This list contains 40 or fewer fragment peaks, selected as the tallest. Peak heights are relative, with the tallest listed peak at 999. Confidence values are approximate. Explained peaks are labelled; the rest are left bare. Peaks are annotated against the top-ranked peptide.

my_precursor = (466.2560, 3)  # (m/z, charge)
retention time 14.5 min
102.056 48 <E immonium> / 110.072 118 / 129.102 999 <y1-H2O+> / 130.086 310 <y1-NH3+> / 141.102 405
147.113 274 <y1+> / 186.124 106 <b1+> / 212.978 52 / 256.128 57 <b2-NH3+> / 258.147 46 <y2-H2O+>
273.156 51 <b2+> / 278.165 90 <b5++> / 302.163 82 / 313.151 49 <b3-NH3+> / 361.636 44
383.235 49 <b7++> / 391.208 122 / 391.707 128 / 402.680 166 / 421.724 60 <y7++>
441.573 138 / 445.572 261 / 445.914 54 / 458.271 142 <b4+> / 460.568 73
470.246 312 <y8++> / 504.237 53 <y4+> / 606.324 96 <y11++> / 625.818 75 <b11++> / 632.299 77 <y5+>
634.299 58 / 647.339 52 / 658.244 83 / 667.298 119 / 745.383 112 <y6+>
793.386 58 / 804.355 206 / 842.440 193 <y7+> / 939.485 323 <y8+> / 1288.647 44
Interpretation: [Carbamidomethyl]-KSGKPPLQNNEK
How sure: fair
Also possible: K[Carbamidomethyl]SGKPPLQNNEK, speculative
Source protein: ATP-binding cassette sub-family D member 3 (Abcd3, P55096); Residues: 39-50; Measured neutral mass: 1395.746 Da

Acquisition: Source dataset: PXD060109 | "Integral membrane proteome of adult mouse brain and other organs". Taxonomy: Mus musculus. enzyme=trypsin.